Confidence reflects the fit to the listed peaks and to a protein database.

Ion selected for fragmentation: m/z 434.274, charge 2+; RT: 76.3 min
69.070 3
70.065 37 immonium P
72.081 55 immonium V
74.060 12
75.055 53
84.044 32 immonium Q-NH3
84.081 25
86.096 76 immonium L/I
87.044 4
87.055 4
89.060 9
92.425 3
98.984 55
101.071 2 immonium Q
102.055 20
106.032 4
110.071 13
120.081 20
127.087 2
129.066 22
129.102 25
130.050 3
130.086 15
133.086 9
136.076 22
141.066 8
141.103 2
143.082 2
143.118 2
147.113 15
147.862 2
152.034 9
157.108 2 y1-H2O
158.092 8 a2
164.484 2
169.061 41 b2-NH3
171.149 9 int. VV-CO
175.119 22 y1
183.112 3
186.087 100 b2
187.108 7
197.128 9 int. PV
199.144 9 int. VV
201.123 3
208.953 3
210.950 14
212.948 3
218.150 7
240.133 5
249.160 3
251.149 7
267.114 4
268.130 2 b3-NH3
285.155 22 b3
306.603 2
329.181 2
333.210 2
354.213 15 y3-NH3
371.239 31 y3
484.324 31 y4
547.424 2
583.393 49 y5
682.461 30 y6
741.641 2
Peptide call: GQVVIPVR (near certain)
Mods: none | Elemental formula: C39H70N12O10 | Intensity explained: 57% | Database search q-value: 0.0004 | Measured neutral mass: 866.533 Da | Order not fixed by the main ion series: G1-Q2, P6-V7

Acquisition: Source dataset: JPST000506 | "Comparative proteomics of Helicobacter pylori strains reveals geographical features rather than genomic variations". Recorded for this sample: organism: Helicobacter pylori. The peptides come from proteins digested with trypsin.